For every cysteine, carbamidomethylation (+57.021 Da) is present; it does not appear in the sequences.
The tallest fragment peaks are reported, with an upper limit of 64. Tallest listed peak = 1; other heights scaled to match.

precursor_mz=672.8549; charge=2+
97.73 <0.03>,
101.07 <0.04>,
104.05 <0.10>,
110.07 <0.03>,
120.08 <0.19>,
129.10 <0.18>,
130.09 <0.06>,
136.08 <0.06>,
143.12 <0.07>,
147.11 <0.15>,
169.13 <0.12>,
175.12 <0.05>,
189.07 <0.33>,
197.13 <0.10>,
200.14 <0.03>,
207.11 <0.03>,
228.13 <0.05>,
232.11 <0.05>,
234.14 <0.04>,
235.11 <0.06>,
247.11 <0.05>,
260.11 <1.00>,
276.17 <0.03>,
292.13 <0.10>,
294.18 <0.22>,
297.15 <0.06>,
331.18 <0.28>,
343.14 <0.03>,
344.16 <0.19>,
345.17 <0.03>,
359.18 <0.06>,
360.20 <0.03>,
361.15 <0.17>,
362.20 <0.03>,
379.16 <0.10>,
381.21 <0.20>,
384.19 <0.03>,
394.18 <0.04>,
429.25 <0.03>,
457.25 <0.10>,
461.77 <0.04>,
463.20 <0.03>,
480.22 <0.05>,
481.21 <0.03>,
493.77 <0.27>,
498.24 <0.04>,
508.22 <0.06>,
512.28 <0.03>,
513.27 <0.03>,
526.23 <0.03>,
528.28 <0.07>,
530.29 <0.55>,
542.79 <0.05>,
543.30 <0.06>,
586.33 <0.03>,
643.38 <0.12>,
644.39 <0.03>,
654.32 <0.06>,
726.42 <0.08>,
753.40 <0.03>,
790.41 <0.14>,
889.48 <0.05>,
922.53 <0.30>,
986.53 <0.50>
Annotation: [(101.07, "imm Q"), (104.05, "imm M"), (129.10, "y1-H2O"), (130.09, "y1-NH3"), (147.11, "y1"), (169.13, "int. VP-CO"), (189.07, "b2"), (197.13, "int. VP"), (228.13, "int. GAV"), (232.11, "a3"), (234.14, "y2"), (260.11, "b3"), (297.15, "int. PAQ"), (344.16, "int. PVM[Oxidation]"), (360.20, "int. VM[Oxidation]I"), (362.20, "y3"), (384.19, "int. PAQS"), (457.25, "int. PVM[Oxidation]I"), (461.77, "y9-CH4SO++"), (493.77, "y9++"), (512.28, "y5-H2O"), (513.27, "y5-NH3"), (530.29, "y5"), (543.30, "y10++"), (643.38, "y6"), (726.42, "y7-CH4SO"), (790.41, "y7"), (889.48, "y8"), (922.53, "y9-CH4SO"), (986.53, "y9")]
Peptide call: MGAVPVM[Oxidation]IPAQSK - 99%
Mods: oxidation on M7
Theoretical neutral mass: 1343.6941 Da
Bonds covered: 10 of 12
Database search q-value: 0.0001
Protein: Coxsackievirus and adenovirus receptor homolog (Cxadr, P97792)
Location: 348-360
Organism: Mus musculus
Stretches of unproven order: M1-G2, P9-A10

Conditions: The sample was taken from Mus musculus. The sample: material: whole brain; genotype: microglia-specific Grb2 knockout (Cx3cr1-Cre Grb2 fl/fl); health: hydrocephalus. The protease used was trypsin. The instrument was Q Exactive Plus, and the fragmentation method was HCD.